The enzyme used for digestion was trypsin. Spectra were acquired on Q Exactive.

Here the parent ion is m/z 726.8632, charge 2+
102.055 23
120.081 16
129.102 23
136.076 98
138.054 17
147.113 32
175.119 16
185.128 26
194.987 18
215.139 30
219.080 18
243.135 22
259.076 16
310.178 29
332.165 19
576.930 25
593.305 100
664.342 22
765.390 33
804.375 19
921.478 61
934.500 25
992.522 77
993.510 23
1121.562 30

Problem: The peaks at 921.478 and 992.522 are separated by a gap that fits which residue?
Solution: Gap: 71.044 | Match: alanine (A) | Residue mass: 71.037

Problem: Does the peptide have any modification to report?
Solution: Yes, the peptide bears oxidation on M3.

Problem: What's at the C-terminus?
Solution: It is lysine (K).

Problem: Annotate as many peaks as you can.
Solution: 147.11 (y1 +K), 310.18 (y2 +Y), 593.31 (y4 +PW), 664.34 (y5 +A), 765.39 (y6 +T), 921.48 (y8 +GV), 992.52 (y9 +A), 1121.56 (y10 +E), 185.13 (b2 +IA), 332.17 (b3 +M(+15.99)), 129.10 (y1-H2O), 219.08 (int. AM(+15.99)), 102.06 (imm E), 136.08 (imm Y)

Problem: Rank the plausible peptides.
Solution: IAM(+15.99)EAGVTAPWYK
ID confidence: 99%

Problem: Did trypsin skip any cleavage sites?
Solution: No.

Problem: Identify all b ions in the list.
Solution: b2 and b3.

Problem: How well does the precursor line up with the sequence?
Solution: The mass error is 0.0 ppm, as the calculated m/z is 726.8632.